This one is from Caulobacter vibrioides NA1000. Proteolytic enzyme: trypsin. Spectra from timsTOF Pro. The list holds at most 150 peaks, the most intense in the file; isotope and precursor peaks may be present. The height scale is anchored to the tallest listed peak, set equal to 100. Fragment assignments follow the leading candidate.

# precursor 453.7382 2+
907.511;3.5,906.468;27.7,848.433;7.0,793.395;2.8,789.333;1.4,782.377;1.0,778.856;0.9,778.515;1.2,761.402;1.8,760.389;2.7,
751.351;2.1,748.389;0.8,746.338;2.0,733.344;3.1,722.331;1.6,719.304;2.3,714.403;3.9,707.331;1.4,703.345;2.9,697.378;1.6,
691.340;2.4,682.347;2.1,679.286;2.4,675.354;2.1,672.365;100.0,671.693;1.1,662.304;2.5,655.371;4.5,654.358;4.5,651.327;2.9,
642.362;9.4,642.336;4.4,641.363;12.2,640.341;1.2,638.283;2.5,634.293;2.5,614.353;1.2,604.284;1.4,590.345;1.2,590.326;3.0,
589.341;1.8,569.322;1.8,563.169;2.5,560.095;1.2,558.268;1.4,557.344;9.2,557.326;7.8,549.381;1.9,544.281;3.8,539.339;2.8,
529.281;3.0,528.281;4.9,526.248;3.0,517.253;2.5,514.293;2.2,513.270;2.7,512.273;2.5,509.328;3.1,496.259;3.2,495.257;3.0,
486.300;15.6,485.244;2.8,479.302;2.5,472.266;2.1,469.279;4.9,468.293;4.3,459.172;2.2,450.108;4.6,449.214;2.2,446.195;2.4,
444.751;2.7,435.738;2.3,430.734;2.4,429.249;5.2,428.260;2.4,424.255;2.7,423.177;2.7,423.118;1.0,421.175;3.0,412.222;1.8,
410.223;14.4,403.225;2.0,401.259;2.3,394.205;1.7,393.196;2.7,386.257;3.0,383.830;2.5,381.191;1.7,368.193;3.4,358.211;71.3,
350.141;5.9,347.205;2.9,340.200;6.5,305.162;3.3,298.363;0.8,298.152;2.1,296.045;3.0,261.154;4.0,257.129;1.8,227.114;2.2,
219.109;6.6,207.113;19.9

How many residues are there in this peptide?
The peptide is 9 residues long.

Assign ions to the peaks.
207.113 (a(2)); 261.154 (y(3)); 340.200 (y(4)-H2O); 350.141 (b(3)); 358.211 (y(4)); 410.223 (y(8)++); 412.222 (int. DAKP); 421.175 (b(4)); 469.279 (y(5)-NH3); 486.300 (y(5)); 557.344 (y(6)); 654.358 (y(7)-H2O); 672.365 (y(7)); 675.354 (a(7)); 703.345 (b(7)); 906.468 (precursor)

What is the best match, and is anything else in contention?
1. SFDAKPGGK [99%]

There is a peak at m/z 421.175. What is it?
m/z 421.175 is identified as b(4), representing the first 4 residues (SFDA), charge 1+.

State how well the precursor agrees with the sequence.
With a calculated m/z of 453.7376, the error comes to +1.3 ppm.

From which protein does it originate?
DEAD-box RNA helicase-like protein (CCNA_01546, A0A0H3C896), residues 724 to 732.

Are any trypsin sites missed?
No missed cleavages.